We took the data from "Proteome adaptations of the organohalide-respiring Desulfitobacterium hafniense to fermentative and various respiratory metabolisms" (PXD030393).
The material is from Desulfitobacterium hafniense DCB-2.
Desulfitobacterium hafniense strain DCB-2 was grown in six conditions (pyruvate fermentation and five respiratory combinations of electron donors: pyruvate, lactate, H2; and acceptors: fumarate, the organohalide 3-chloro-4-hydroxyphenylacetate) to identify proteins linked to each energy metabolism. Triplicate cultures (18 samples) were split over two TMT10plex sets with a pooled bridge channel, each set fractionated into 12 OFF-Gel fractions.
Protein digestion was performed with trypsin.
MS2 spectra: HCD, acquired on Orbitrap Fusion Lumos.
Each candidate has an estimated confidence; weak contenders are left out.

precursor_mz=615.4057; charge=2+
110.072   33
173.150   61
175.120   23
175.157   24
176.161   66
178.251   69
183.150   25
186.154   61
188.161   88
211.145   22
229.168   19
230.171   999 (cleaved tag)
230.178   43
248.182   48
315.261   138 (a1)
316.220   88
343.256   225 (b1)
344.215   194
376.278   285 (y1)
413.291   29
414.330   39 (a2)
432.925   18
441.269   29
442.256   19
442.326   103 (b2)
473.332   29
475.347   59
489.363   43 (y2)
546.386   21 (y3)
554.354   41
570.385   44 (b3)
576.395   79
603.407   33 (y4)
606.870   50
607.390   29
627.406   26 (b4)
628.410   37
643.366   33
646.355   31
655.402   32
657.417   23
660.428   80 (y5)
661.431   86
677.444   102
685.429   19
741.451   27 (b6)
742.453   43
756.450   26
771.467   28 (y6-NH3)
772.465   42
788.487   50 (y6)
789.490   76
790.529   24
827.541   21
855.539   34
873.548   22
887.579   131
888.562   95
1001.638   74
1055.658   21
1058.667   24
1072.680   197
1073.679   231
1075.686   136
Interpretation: (tmt)-LVQGGGLK(tmt) (0.99)
Molecular formula: C50[13C]8H102N12[15N]2O14
Precursor mass error: +4.8 ppm
Matched intensity: 43%
Bonds covered: 7 of 7
Protein match: Transcriptional regulator, CdaR (Dhaf_4574, B8FWS7)
Residues: 17-24
Taxon: Desulfitobacterium hafniense
Neutral mass: 1228.797 Da
Order not fixed by the main ion series: none
Further peaks fit a co-eluting peptide: (tmt)-NPLTTVK(tmt) (2+), giving b2 = 441.269 | y2 = 475.347 | b3 = 554.354 | y3 = 576.395 | b4 = 655.402 | y4 = 677.444 | b5 = 756.450 | y5 = 790.529 | y6 = 887.579